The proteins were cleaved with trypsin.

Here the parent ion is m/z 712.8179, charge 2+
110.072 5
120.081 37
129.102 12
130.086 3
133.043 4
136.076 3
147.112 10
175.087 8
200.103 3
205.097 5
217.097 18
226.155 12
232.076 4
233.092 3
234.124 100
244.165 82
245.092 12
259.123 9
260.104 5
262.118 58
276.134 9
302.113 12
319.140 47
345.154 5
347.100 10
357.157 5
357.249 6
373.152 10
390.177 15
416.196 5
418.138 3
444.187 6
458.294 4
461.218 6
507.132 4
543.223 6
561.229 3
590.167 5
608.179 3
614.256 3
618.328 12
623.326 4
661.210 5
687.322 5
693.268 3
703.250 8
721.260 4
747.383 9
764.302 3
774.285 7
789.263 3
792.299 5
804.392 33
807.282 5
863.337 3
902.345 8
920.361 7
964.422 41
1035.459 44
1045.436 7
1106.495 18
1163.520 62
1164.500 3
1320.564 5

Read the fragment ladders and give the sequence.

The precursor at m/z 712.8179 with charge 2+ has a neutral mass of 1423.621 Da.

y ions read from the C-terminal end; the starting point is water plus a proton (19.018):
y1 147.112: +128.094 = K
y2 244.165: +97.053 = P
y3 357.249: +113.084 = L/I
y4 458.294: +101.045 = T
y5 618.328: +160.034 = C(+57.02)
y? 804.392: +186.064 = possibly W, or A + D, or E + G (order not shown)
y? 964.422: +160.030 = C(+57.02)
y? 1035.459: +71.037 = A
y? 1106.495: +71.036 = A
y? 1163.520: +57.025 = G
Difference between MH+ and the last y ion: 261.11 = possibly F + N (order not shown)

b series, N-terminal residue first, counted from a proton (1.007):
b2 262.118: +261.111 = possibly F + N (order not shown)
b3 319.140: +57.022 = G
b4 390.177: +71.037 = A
b5 461.218: +71.041 = A

Sequence with mass gaps: <gap 261.111>GAAC(cam)<gap 186.064>C(cam)TLPK. Mass does not tell L from I, so L stands for either.

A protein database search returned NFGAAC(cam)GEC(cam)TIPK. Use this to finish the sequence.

- NF: calculated 261.111, observed 261.111
- GE: calculated 186.064, observed 186.064
Total: 1423.622 Da calculated, 1423.621 Da from the precursor.

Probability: 0.99
Explained peaks:
120.081 → Imm-F
129.102 → y1-H2O
130.086 → y1-NH3
133.043 → Imm-C(cam)
147.112 → y1
200.103 → int. GAA
205.097 → int. FG
226.155 → y2-H2O
232.076 → int. AC(cam)
234.124 → a2
244.165 → y2
245.092 → b2-NH3
262.118 → b2
276.134 → int. FGA
302.113 → b3-NH3
319.140 → b3
347.100 → int. C(cam)GE
357.249 → y3
373.152 → b4-NH3
390.177 → b4
418.138 → int. AC(cam)GE
444.187 → b5-NH3
458.294 → y4
461.218 → b5
507.132 → int. C(cam)GEC(cam)
618.328 → y5
804.392 → y7
964.422 → y8
1035.459 → y9
1106.495 → y10
1163.520 → y11